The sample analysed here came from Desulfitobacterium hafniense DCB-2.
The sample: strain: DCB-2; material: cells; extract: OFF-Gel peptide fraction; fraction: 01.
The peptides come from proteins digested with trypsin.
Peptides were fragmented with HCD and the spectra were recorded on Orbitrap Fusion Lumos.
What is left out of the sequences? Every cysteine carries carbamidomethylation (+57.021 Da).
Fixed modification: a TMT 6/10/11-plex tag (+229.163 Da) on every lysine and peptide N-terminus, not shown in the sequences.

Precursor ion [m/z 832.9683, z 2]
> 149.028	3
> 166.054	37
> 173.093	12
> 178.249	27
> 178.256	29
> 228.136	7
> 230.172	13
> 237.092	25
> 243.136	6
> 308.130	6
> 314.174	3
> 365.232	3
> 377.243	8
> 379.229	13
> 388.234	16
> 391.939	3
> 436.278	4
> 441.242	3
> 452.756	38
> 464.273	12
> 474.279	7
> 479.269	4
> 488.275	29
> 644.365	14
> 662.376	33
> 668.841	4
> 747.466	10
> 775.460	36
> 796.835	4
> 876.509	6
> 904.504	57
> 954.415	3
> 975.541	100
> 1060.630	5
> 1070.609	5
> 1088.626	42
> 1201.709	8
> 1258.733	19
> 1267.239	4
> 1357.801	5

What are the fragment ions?
y1 +M(ox) (166.054); y2 +A (237.092); y3 +A (308.130); b1 +F (377.243); b2 +S (464.273); b4 +PT (662.376); b5 +I (775.460); b6 +E (904.504); b7 +A (975.541); b8 +L (1088.626); b9 +L (1201.709); b10 +G (1258.733); b11 +V (1357.801); y2-CH4SO (173.093); b4-H2O (644.365); b8-H2O (1070.609); a2 (436.278); a5 (747.466); a6 (876.509); a8 (1060.630); internal GVA (228.136); internal IE (243.136); internal IEA (314.174); whole tag (230.172)

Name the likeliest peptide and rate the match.
FSPTIEALLGVAAM(ox)
P(correct): 99%
Lower-ranked matches: none found

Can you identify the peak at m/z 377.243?
At m/z 377.243 the ion is b1, which denotes the first residue (F), charge 1+.